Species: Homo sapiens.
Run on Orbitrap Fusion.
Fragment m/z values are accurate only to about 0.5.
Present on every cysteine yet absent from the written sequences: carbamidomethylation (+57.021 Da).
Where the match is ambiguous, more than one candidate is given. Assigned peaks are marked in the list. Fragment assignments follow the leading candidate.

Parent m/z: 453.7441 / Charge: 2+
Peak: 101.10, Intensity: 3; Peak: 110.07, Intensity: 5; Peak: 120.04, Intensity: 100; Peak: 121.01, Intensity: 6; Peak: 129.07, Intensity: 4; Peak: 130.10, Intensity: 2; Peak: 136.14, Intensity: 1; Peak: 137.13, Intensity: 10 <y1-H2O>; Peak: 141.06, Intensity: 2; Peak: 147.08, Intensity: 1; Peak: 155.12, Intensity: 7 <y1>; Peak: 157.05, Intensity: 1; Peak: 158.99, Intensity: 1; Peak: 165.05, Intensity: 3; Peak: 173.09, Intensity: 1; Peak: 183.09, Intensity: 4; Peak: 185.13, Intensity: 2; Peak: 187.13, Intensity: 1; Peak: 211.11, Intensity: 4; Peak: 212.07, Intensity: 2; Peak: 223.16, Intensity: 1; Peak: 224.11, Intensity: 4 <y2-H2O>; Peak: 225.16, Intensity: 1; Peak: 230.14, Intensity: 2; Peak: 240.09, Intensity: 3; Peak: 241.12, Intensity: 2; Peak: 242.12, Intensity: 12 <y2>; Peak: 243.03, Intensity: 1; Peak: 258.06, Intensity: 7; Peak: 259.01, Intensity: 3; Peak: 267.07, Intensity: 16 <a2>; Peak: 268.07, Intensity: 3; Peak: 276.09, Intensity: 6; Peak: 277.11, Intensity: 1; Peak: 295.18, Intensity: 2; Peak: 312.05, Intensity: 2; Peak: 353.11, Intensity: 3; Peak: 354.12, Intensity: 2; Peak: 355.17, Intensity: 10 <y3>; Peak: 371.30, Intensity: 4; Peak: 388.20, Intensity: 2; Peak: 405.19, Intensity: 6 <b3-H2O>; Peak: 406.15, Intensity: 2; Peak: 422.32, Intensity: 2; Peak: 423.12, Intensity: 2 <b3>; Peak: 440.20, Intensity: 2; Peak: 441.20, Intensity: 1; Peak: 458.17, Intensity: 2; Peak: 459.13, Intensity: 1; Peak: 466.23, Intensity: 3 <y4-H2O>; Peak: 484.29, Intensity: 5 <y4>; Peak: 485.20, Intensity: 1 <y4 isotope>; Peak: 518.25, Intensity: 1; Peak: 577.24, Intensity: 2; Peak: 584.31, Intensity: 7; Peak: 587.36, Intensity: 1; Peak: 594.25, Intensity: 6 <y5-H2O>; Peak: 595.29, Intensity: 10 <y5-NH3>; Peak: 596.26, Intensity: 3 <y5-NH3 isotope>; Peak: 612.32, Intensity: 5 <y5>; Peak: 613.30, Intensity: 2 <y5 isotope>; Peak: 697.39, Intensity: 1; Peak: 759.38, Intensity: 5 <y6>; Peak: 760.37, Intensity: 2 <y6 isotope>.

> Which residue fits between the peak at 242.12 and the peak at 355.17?
Here the gap is 113.05, a match for leucine or isoleucine (L/I) with its residue mass of 113.08.

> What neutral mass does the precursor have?
905.474 Da; that is (m/z − 1.00728) times 2.

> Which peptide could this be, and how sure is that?
FFQELSK[Label:13C(6)15N(2)], probability 0.99

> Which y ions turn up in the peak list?
y1, y2, y3, y4, y5 and y6.

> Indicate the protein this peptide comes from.
N-terminal kinase-like protein (SCYL1, Q96KG9), residues 293 to 299.

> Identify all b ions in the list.
b3.